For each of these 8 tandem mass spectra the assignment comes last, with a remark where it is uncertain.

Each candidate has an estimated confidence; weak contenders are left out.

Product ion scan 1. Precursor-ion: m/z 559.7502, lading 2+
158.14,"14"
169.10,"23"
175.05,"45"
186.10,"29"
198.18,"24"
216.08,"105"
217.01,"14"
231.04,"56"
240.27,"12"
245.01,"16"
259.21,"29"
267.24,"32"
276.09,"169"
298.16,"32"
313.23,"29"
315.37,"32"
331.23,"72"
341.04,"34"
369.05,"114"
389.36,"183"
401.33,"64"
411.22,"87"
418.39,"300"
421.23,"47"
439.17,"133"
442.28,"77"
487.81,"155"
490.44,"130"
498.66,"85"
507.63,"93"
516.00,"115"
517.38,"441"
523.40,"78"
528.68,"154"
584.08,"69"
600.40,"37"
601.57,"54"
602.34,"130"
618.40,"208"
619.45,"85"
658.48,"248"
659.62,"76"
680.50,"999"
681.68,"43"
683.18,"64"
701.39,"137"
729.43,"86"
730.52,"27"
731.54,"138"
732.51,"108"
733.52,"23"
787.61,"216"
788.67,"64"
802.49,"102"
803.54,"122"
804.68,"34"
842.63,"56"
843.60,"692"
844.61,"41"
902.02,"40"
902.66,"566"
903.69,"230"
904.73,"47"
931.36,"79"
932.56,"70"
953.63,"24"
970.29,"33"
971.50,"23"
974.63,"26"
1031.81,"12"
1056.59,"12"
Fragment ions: {"y1": 175.05, "y3": 418.39, "y4": 517.38, "y5": 680.50, "y6": 843.60, "y7": 974.63, "y7^2": 487.81, "b3": 276.09, "b4": 439.17, "b5": 602.34, "b6": 701.39, "y3-NH3": 401.33, "b4-H2O": 421.23, "y5+i": 681.68, "y6+i": 844.61}
Proposed sequence: SGMYYVNQ(+0.98)R, 90%; alternatively SGMYYVN(+0.98)QR, 10%
The site of the modification is ambiguous.
PTMs: deamidation on Q8 | Calculated mass: 1117.4862 Da | Protein: Small ribosomal subunit protein uS2 (rpsB, P21464)

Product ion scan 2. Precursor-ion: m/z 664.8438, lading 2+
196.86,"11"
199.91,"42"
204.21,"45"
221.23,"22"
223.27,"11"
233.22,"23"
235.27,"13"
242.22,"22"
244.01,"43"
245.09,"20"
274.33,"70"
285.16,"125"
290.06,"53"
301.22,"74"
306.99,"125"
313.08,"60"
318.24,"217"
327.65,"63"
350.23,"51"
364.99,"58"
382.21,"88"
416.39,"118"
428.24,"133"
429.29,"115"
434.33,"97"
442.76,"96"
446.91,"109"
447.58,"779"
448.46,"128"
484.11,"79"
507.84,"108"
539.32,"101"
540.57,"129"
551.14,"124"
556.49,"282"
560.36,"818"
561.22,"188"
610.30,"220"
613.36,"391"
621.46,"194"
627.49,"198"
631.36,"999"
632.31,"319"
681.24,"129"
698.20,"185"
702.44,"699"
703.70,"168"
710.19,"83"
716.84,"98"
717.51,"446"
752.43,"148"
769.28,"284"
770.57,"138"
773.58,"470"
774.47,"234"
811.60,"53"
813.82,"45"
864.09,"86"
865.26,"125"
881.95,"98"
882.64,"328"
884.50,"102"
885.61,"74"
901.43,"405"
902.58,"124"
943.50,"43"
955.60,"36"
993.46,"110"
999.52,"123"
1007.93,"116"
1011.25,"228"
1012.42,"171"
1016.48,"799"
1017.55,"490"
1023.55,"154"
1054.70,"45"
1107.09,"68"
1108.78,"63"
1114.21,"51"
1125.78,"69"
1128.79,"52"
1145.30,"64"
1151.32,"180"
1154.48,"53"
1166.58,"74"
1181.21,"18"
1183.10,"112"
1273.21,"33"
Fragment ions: {"y2": 204.21, "y3": 318.24, "y5": 560.36, "y6": 631.36, "y7": 702.44, "y8": 773.58, "y9": 901.43, "y10": 1016.48, "b4": 313.08, "b5": 428.24, "b7": 627.49, "b9": 769.28, "b10": 882.64, "b12": 1125.78, "y3-NH3": 301.22, "y6-H2O": 613.36, "y9-NH3": 884.50, "y10-NH3": 999.52, "b6-NH3": 539.32, "b7-NH3": 610.30, "b8-NH3": 681.24, "b9-NH3": 752.43, "b11-H2O": 993.46, "a4": 285.16, "b6 or y11-H2O^2": 556.49, "y5+i": 561.22, "y6+i": 632.31, "y8+i": 774.47, "y9-NH3+i": 885.61, "y9+i": 902.58, "y10+i": 1017.55}
Proposed sequence: AGAIDQAAALENGK, 99%
PTMs: none | Calculated mass: 1327.6732 Da | Protein: Cell wall-associated protease (wprA, P54423)

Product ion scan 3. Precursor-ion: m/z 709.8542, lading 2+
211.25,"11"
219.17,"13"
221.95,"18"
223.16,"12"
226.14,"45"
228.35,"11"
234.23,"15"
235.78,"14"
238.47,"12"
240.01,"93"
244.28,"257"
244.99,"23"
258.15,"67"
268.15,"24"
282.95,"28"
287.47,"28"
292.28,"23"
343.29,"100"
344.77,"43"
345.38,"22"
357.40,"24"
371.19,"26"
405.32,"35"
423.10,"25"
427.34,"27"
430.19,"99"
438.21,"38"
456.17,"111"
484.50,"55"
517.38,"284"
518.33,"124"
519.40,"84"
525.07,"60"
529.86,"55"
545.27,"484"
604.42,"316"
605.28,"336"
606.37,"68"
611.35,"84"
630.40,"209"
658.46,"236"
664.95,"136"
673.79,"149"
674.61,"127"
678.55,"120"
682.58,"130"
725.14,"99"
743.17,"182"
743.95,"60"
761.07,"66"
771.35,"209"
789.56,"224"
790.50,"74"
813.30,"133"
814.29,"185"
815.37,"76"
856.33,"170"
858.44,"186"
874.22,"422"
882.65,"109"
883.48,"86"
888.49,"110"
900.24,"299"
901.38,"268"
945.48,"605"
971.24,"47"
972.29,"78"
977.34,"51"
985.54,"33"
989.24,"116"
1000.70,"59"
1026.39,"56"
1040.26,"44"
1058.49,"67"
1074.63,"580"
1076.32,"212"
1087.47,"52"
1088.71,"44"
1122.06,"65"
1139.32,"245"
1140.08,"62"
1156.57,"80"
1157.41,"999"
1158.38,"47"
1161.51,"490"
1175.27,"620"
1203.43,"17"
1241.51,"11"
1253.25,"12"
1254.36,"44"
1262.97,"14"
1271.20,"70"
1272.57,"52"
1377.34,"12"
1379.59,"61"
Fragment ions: {"y2": 244.28, "y3": 343.29, "y4": 430.19, "y5": 545.27, "y6": 658.46, "y7": 771.35, "y8": 858.44, "y9": 945.48, "y10": 1074.63, "y11": 1161.51, "b2": 258.15, "b8": 874.22, "b9": 989.24, "b10": 1076.32, "b11": 1175.27, "b12": 1272.57, "y2-H2O": 226.14, "b2-H2O": 240.01, "b4-H2O": 456.17, "b7-H2O": 743.17, "b8-H2O": 856.33, "b9-H2O": 971.24, "b9-NH3": 972.29, "b10-H2O": 1058.49, "b11-H2O": 1157.41}
Proposed sequence: (+42.01)-NTSESSLLDSVPK, 85%
PTMs: acetylation on the N-terminus | Calculated mass: 1417.6937 Da | Protein: Uncharacterized protein YabN (yabN, P37556)

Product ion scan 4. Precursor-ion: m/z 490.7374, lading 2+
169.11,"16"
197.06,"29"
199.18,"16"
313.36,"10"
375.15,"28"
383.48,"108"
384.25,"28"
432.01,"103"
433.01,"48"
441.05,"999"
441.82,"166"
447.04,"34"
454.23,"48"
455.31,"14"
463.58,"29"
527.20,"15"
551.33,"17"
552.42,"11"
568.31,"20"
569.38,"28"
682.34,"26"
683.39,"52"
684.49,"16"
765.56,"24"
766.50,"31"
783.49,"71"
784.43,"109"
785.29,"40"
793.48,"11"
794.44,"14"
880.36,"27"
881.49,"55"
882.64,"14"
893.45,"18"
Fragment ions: {"y4": 454.23, "y5": 569.38, "y6": 683.39, "y7": 784.43, "y8": 881.49, "y8^2": 441.05, "b2": 197.06, "y5-H2O": 551.33, "y7-H2O": 766.50, "y4+i": 455.31, "y6+i": 684.49, "y7+i": 785.29, "y8+i": 882.64}
Proposed sequence: VPTNN(+0.98)GSYK, 80%; alternatively VPTN(+0.98)NGSYK, 15%
The site of the modification is ambiguous.
Protein: Arginine repressor (argR, P17893)

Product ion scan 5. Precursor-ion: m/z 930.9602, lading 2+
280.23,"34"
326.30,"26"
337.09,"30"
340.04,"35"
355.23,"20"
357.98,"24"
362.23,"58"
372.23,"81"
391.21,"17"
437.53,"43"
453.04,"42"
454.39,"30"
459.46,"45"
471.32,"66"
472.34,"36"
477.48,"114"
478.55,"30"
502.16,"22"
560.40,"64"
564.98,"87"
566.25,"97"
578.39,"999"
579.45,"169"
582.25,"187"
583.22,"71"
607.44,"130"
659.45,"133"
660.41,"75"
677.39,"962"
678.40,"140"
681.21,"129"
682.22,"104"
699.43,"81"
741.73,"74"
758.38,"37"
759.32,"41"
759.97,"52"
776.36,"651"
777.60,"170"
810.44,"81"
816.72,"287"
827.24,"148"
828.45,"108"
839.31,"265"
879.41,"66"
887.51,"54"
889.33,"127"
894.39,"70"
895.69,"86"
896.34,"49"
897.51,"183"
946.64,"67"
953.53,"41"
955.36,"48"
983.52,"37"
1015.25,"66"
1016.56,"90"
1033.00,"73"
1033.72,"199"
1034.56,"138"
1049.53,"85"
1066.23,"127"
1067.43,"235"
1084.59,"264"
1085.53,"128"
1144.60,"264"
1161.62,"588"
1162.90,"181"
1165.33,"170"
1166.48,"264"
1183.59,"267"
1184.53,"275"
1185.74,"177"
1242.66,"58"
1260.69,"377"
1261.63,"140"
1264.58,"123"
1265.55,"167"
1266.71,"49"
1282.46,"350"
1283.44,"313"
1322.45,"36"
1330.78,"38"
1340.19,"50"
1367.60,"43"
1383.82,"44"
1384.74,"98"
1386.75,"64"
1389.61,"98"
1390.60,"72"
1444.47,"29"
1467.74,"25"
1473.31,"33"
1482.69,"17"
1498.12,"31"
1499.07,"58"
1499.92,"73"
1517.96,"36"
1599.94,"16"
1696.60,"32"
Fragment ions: {"y3": 362.23, "y4": 477.48, "y5": 578.39, "y6": 677.39, "y7": 776.36, "y8": 889.33, "y9": 946.64, "y10": 1033.72, "y14^2": 759.97, "b4": 471.32, "b6": 699.43, "b11": 1184.53, "b13": 1384.74, "b14": 1499.92, "y5-H2O": 560.40, "y6-H2O": 659.45, "y7-H2O": 758.38, "y10-NH3": 1016.56, "y11-H2O": 1144.60, "b3-NH3": 326.30, "b4-NH3": 454.39, "b5-H2O": 582.25, "b6-H2O": 681.21, "b7-H2O": 810.44, "b8-H2O": 897.51, "b9-NH3": 955.36, "b10-H2O": 1067.43, "b11-H2O": 1166.48, "b12-H2O": 1265.55, "b13-NH3": 1367.60, "b14-NH3": 1482.69, "a8": 887.51, "y4+i": 478.55, "y5+i": 579.45, "y6+i": 678.40, "y10+i": 1034.56}
Proposed sequence: EVNQEVQ(+0.98)SGLVVTDNTK, 50%; alternatively EVNQEVQSGLVVTDNTK via the M+1 peak, 40%
Protein: Methyl-accepting chemotaxis protein McpB (mcpB, P39215)

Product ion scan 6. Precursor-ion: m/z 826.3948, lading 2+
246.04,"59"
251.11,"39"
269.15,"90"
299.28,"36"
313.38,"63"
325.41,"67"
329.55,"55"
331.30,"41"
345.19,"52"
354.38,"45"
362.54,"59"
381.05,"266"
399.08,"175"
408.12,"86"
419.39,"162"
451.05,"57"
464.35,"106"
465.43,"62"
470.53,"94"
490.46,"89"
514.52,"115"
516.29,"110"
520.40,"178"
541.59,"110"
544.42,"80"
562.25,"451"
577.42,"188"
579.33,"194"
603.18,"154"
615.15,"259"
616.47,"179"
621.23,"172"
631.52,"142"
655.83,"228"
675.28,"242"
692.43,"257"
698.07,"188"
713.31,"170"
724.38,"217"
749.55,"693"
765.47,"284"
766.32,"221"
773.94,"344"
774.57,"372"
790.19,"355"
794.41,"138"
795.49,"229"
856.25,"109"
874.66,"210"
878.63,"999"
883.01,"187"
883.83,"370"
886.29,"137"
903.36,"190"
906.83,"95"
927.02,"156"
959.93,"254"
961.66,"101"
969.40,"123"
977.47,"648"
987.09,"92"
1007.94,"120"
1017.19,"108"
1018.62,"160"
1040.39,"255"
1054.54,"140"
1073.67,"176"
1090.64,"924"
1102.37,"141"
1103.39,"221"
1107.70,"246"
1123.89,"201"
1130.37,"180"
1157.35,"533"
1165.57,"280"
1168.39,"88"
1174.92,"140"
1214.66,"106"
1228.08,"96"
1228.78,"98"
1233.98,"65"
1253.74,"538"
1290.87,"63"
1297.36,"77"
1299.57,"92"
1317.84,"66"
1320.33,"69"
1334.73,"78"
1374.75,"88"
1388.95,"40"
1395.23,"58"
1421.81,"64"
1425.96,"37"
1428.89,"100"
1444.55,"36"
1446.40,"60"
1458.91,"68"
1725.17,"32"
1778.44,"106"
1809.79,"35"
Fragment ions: {"y4": 362.54, "y5": 419.39, "y6": 490.46, "y7": 577.42, "y8": 692.43, "y9": 749.55, "y10": 878.63, "y11": 977.47, "y12": 1090.64, "y13": 1253.74, "b3": 399.08, "b4": 562.25, "b5": 675.28, "b6": 774.57, "b7": 903.36, "b12": 1290.87, "y4-NH3": 345.19, "y12-NH3": 1073.67, "b2-NH3": 269.15, "b4-H2O": 544.42}
Proposed sequence: (+42.01)-NELYLVEGDSAGGSAK, 90%
PTMs: acetylation on the N-terminus | Calculated mass: 1650.7737 Da | Protein: DNA topoisomerase 4 subunit B (parE, Q59192)

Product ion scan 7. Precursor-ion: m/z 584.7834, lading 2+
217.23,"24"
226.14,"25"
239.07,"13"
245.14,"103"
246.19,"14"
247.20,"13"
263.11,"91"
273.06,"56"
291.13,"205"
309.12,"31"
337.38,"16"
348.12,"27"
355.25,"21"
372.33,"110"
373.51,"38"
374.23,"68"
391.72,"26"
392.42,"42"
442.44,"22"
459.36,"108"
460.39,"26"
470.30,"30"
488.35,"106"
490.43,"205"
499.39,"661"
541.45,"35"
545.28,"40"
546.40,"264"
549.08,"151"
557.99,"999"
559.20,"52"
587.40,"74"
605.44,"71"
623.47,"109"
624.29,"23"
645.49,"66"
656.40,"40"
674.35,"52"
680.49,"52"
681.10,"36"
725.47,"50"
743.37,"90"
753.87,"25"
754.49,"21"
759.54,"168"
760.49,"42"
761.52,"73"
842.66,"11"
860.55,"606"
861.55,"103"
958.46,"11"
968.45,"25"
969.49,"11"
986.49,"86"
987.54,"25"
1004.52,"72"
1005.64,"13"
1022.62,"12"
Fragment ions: {"y3": 372.33, "y4": 459.36, "y5": 546.40, "y6": 645.49, "y7": 759.54, "y8": 860.55, "y9^2": 499.39, "b2": 309.12, "b5": 623.47, "b9": 1022.62, "y3-NH3": 355.25, "y9-H2O^2": 490.43, "b2-H2O": 291.13, "b5-H2O": 605.44, "b9-H2O": 1004.52, "y3+i": 373.51, "y4+i": 460.39, "b5+i": 624.29, "y7+i": 760.49, "y8+i": 861.55}
Proposed sequence: (+42.01)-EHTNVSSPQK, 85%
PTMs: acetylation on the N-terminus | Calculated mass: 1167.5520 Da | Protein: Small ribosomal subunit protein uS12 (rpsL, P21472)

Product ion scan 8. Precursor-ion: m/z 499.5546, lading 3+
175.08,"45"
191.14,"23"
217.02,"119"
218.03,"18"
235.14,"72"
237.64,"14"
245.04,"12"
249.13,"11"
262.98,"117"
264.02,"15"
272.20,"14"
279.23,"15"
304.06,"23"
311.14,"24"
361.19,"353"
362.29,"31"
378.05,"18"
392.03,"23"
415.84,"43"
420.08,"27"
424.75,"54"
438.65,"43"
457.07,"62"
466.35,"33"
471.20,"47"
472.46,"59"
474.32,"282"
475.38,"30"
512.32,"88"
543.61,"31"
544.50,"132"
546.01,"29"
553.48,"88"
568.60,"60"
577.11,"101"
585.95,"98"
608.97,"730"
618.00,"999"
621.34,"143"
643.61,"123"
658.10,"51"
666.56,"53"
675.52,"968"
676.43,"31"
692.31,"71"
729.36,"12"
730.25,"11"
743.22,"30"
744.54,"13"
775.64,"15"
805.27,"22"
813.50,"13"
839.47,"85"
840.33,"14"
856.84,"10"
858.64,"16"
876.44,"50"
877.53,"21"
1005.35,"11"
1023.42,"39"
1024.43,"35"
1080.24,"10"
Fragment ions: {"y1": 175.08, "y2": 304.06, "y3": 361.19, "y4": 474.32, "y5": 621.34, "y5^2": 311.14, "y6": 692.31, "y7": 839.47, "y9^2": 553.48, "y10^2": 618.00, "y11^2": 675.52, "b2": 262.98, "b3": 392.03, "b6": 805.27, "b7": 876.44, "b7^2": 438.65, "b8": 1023.42, "b8^2": 512.32, "y9-H2O^2": 544.50, "y10-H2O^2": 608.97, "a2": 235.14, "y3+i": 362.29, "y4+i": 475.38, "y7+i": 840.33, "b7+i": 877.53}
Proposed sequence: FDEQ(+0.98)HFAM(+15.99)IGER, 98%
PTMs: deamidation on Q4 and oxidation on M8 | Calculated mass: 1495.6402 Da | Protein: Ribonuclease R (rnr, O32231)

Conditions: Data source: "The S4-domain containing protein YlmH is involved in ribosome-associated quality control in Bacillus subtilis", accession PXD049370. The sample analysed here came from Bacillus subtilis subsp. subtilis str. 168. Protease for the digest: trypsin. The experiment used Q Exactive Plus as its mass spectrometer. Fragment m/z values are accurate only to about 0.5.